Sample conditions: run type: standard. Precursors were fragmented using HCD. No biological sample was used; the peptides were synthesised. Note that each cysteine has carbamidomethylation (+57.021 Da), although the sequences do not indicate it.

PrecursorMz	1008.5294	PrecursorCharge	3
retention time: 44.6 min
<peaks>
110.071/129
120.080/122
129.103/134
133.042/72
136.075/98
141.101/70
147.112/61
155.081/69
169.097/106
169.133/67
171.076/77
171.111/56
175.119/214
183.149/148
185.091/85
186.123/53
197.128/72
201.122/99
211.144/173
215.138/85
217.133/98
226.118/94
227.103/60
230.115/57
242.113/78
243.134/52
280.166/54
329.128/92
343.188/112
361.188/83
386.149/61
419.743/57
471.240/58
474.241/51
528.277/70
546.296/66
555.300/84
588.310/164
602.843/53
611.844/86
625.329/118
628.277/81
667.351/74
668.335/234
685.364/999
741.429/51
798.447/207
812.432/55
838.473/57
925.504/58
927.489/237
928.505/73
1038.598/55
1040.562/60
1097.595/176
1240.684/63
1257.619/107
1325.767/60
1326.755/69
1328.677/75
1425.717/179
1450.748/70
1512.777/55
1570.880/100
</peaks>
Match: LPSLSRSPLSTTLGTSPACGLEIPPTSGAR, probability 99%
Mods: only the fixed ones
Formula: C129H219N37O44S
Explained intensity: 66%
Observed mass: 3022.566 Da
Order taken from the database: L1-P2, S3-S7, L9-S10, L13-S16, P25-A29
Assigned peaks: 175.119: y1+ | 588.310: y6+ | 685.364: y7+ | 343.188: y7++ | 798.447: y8+ | 927.489: y9+ | 1040.562: y10+ | 1097.595: y11+ | 1257.619: y12+ | 1328.677: y13+ | 1425.717: y14+ | 211.144: b2+ | 741.429: b7+ | 838.473: b8+ | 419.743: b8++ | 1038.598: b10+ | 1240.684: b12+ | 667.351: y7-H2O+ | 668.335: y7-NH3+ | 280.166: b3-H2O+ | 611.844: b12-H2O++ | 183.149: a2+ | 141.101: internal PA-CO | 169.097: internal PA | 171.111: internal LG | 185.091: internal PS | 197.128: internal TL-H2O | 201.122: internal SL | 215.138: internal TL | 243.134: internal LE | 329.128: internal PAC | 386.149: internal PACG | 628.277: internal PACGLE | 133.042: imm(C(cam))